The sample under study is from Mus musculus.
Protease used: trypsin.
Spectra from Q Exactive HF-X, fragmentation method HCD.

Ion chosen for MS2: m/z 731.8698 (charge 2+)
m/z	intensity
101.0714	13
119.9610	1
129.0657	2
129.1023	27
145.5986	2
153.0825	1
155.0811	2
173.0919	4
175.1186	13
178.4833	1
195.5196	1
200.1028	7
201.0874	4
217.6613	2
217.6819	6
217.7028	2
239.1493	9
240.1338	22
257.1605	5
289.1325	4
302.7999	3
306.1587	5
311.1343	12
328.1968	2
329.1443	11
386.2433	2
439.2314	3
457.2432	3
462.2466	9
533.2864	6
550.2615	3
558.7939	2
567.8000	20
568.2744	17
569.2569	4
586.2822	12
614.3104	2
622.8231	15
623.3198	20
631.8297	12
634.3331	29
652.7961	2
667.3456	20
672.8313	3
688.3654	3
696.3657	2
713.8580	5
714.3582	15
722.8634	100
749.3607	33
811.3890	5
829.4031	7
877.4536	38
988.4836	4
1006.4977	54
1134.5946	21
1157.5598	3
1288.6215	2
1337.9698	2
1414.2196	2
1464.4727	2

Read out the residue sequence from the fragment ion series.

The precursor sits at m/z 731.8698 with charge 2+, so the neutral mass is 1461.725 Da.

Reading the y ions from the C-terminus, with water plus a proton (19.018) as the start:
y1 175.1186: +156.1008 = R
y2 306.1587: +131.0401 = M
y(n) 462.2466: +156.0879 = a gap, perhaps R, or G + V
y(n) 533.2864: +71.0398 = A
y(n) 634.3331: +101.0467 = T
y(n) 749.3607: +115.0276 = D
y(n) 877.4536: +128.0929 = K
y(n) 1006.4977: +129.0441 = E
y(n) 1134.5946: +128.0969 = K
Last y ion to whole peptide (MH+): 328.14 = an open gap

b series (read from the N-terminus; start 1.007, a proton):
b2 201.0874: +200.0801 = a gap, perhaps A + E, or C + P
b3 329.1443: +128.0569 = Q
b4 457.2432: +128.0989 = K
b5 586.2822: +129.0390 = E
b7 829.4031: +243.1209 = a gap, perhaps D + K, or R + S
b(n) 1288.6215: +459.2184 = an open gap
The whole peptide (MH+ - H2O) lies 156.10 above the last b ion, matching R

These singly charged ions give only part of the sequence: <gap 200.0801>QKEKDTA<gap 156.0879>MR.

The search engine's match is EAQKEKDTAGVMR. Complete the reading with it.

200.0801 = EA (calculated 200.080)
156.0879 = GV (calculated 156.090)
Total: 1461.725 Da calculated, 1461.725 Da from the precursor.

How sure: 0.99
What each peak is:
immonium Q: 101.07
int AG: 129.07
a2: 173.09
y1: 175.12
int AQ: 200.10
b2: 201.09
int QK: 257.16
y2-NH3: 289.13
y2: 306.16
b3-H2O: 311.13
int AQK: 328.20
b3: 329.14
y8²⁺: 439.23
b4: 457.24
y4: 462.25
y5: 533.29
y10-H2O²⁺: 558.79
y10²⁺: 567.80
b5-H2O: 568.27
b5-NH3: 569.26
b5: 586.28
y11-H2O²⁺: 622.82
y11-NH3²⁺: 623.32
y11²⁺: 631.83
y6: 634.33
y12²⁺: 667.35
b6-H2O: 696.37
precursor-H2O²⁺: 722.86
y7: 749.36
b7-H2O: 811.39
b7: 829.40
y8: 877.45
y9-H2O: 988.48
y9: 1006.50
y10: 1134.59
b12: 1288.62